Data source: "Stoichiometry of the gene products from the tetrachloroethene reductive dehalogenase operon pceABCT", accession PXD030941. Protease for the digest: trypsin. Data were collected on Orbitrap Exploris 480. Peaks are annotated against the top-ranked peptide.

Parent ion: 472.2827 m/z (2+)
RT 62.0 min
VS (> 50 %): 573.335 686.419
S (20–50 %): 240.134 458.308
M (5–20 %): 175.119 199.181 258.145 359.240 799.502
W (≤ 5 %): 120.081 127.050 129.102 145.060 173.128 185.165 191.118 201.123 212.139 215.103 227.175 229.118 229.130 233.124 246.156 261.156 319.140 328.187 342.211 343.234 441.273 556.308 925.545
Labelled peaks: y1 +R at 175.119, y2 +A at 246.156, y3 +I at 359.240, y4 +V at 458.308, y5 +D at 573.335, y6 +I at 686.419, y7 +L at 799.502, b2 +GS at 145.060, b3 +L at 258.145, y2-17 at 229.130, y3-17 at 342.211, y5-17 at 556.308, b2-18 at 127.050, b3-18 at 240.134, int(SL-28) at 173.128, int(LI-28) at 199.181, int(SL) at 201.123, int(DV) at 215.103, int(LI) at 227.175, int(ID) at 229.118, int(IDV) at 328.187, int(LIDV) at 441.273
Proposed peptide: GSLIDVIAR (confidence 0.99)
Modified residues: none
Elemental formula: C41H74N12O13
Precursor error: +1.1 ppm
Explained intensity: 94%
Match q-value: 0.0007
Neutral mass: 942.551 Da
Order not fixed by the main ion series: G1-S2